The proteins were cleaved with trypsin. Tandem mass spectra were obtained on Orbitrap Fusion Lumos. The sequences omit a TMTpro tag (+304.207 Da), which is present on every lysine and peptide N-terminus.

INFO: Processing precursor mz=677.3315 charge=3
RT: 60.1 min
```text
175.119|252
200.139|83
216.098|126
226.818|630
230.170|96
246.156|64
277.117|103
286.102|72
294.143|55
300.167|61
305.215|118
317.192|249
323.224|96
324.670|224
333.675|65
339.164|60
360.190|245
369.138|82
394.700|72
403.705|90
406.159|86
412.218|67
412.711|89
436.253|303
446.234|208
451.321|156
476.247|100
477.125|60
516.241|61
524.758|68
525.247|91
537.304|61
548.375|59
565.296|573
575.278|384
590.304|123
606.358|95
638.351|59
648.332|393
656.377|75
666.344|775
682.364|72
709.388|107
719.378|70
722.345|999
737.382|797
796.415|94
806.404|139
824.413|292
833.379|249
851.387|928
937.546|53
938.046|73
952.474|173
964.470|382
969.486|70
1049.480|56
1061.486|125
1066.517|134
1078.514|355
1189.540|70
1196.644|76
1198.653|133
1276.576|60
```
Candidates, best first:
1. METASQNLEFEEAAR (confidence 99%)
Mass error: -1.0 ppm
Intensity explained: 72%
Bonds covered: 14 of 14
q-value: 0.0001
Measured neutral mass: 2028.973 Da
Matched peaks:
```text
175.119|252 (y1)
200.139|83 (?)
216.098|126 (int(SQ))
226.818|630 (?)
230.170|96 (?)
246.156|64 (y2)
277.117|103 (int(EF))
286.102|72 (?)
294.143|55 (?)
300.167|61 (y3-NH3)
305.215|118 (tag ion)
317.192|249 (y3)
323.224|96 (?)
324.670|224 (?)
333.675|65 (?)
339.164|60 (?)
360.190|245 (?)
369.138|82 (?)
394.700|72 (?)
403.705|90 (?)
406.159|86 (int(EFE))
412.218|67 (?)
412.711|89 (?)
436.253|303 (b1)
446.234|208 (y4)
451.321|156 (?)
476.247|100 (?)
477.125|60 (?)
516.241|61 (?)
524.758|68 (?)
525.247|91 (?)
537.304|61 (a2)
548.375|59 (?)
565.296|573 (b2)
575.278|384 (y5)
590.304|123 (?)
606.358|95 (?)
638.351|59 (a3)
648.332|393 (b3-H2O)
656.377|75 (?)
666.344|775 (b3)
682.364|72 (?)
709.388|107 (a4)
719.378|70 (?)
722.345|999 (y6)
737.382|797 (b4)
796.415|94 (a5)
806.404|139 (b5-H2O)
824.413|292 (b5)
833.379|249 (y7-H2O)
851.387|928 (y7)
937.546|53 (?)
938.046|73 (?)
952.474|173 (b6)
964.470|382 (y8)
969.486|70 (?)
1049.480|56 (b7-NH3)
1061.486|125 (y9-NH3)
1066.517|134 (b7)
1078.514|355 (y9)
1189.540|70 (y10-NH3)
1196.644|76 (?)
1198.653|133 (?)
1276.576|60 (y11-NH3)
```